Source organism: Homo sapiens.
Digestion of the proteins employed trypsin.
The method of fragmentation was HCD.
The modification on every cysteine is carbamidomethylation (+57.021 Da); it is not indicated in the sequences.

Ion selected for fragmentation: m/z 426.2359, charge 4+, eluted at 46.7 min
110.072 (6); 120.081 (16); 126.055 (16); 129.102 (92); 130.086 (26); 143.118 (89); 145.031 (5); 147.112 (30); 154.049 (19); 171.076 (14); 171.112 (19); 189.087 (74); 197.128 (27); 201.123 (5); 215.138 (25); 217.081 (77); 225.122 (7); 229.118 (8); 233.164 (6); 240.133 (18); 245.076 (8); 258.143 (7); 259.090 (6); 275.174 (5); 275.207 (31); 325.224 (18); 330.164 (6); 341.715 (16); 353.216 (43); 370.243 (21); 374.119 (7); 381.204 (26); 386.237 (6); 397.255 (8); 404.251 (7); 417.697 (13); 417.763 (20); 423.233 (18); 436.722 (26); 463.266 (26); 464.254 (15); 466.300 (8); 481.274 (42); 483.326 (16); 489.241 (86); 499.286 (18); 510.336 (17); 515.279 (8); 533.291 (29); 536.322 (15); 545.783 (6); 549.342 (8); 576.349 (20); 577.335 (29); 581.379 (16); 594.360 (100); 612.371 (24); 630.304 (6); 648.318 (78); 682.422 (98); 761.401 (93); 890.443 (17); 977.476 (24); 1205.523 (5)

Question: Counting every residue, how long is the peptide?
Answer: Its length is 14 residues.

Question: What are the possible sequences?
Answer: {"EIKQLLSELDEEKK": 0.98}

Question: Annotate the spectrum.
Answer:
- b5-H2O, 594.36
- y6, 761.40
- y1-H2O, 129.10
- y8(2+), 489.24
- y5, 648.32
- internal-SE, 217.08
- internal-SE-CO, 189.09
- b3-H2O, 353.22
- b4-H2O, 481.27
- y2, 275.21
- y1, 147.11
- y4, 533.29
- y7-H2O(2+), 436.72
- y1-NH3, 130.09
- y6(2+), 381.20
- a2, 215.14
- b5, 612.37
- y8, 977.48
- internal-IKQ, 370.24
- b4, 499.29
- y7, 890.44
- internal-IKQL, 483.33
- y4-H2O, 515.28
- internal-DE, 245.08
- internal-LD, 229.12
- y4-H2O(2+), 258.14
- y3, 404.25
- b2-H2O, 225.12
- internal-DEE, 374.12
- internal-EE, 259.09
- internal-LSE, 330.16
- y9(2+), 545.78
- y5-H2O, 630.30
- y3-H2O, 386.24
- internal-LS, 201.12

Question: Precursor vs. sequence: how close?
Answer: Theoretical m/z 426.2372; mass error -3.0 ppm.